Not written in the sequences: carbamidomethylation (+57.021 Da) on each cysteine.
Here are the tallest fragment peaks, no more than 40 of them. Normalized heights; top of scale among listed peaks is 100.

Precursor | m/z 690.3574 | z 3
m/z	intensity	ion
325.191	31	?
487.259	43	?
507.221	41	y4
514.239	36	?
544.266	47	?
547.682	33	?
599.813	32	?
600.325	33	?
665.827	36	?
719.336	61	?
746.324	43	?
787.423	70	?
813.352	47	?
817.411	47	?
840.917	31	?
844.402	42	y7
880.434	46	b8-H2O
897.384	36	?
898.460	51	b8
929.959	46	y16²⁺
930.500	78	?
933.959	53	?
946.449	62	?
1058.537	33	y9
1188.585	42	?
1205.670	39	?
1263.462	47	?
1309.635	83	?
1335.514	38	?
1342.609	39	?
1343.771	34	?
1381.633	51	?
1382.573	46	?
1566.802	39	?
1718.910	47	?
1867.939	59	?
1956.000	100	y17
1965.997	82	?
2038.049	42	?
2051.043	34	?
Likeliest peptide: LPTDTLQELLTVHTACEK
How sure: 90%
Other possibilities: none close
PTMs: only the fixed ones | Chemical formula: C89H149N23O31S | Calculated monoisotopic mass: 2068.0511 Da | Precursor mass error: -0.3 ppm | Protein: Guanylate-binding protein 7 (Gbp7, Q91Z40) | Residues: 344-361 | Observed mass: 2068.050 Da | Stretches of unproven order: T3-E8, L10-T11, V12-T14, A15-K18

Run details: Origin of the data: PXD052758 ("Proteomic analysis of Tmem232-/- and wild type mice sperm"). The biological material was derived from Mus musculus. Experimental condition: material: sperm from caudal epididymis; time: 8 weeks old; multiplexed genotypes: Tmem232 knockout and wild type. Digestion: trypsin. Measurements were performed with timsTOF Pro as the instrument. The peak lists were processed by MaxQuant, which moves fragments of known charge to their 1+ m/z.